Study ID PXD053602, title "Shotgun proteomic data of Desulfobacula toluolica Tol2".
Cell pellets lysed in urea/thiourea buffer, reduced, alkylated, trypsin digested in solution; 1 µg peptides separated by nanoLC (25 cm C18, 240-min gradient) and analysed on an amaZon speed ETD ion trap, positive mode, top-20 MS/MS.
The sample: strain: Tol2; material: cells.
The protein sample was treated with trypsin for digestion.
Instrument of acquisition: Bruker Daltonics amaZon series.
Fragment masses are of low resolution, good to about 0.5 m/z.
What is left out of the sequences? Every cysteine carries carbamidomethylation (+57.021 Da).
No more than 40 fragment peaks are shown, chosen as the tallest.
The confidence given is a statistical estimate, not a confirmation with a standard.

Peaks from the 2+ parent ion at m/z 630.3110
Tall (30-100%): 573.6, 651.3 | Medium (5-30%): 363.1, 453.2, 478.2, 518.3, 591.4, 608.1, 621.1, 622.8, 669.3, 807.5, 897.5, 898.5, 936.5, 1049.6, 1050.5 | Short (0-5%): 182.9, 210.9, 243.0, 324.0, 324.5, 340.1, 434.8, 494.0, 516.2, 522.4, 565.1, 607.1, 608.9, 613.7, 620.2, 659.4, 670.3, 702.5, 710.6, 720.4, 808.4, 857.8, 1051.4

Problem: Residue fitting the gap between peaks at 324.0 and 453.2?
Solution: The gap comes to 129.2. The residue that fits is glutamate (E), residue mass 129.0.

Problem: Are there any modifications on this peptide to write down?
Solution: No reportable modification.

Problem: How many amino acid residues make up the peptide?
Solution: The peptide is 11 residues long.

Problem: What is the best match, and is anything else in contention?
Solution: IPIESEIDTSR
P(correct): 0.99
Competing matches: none

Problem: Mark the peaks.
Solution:
y10 2+	573.6
b6-H2O	651.3
y5	591.4
y3	363.1
prec-H2O 2+	621.1
y8	936.5
y7	807.5
y4	478.2
b4	453.2
b6	669.3
b8	897.5
y9	1049.6
b3	324.0
y7 isotope	808.4
b6 isotope	670.3
y6	720.4
b5-H2O	522.4

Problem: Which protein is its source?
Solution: 2Fe-2S ferredoxin iron-sulfur protein (TOL2_C11350, K0N586), residues 88 to 98.

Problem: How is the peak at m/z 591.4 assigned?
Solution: Identity of m/z 591.4: y5 - the last 5 residues (IDTSR), charge 1+.

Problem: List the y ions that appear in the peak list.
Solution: y3, y4, y5, y6, y7, y8, y9 and y10.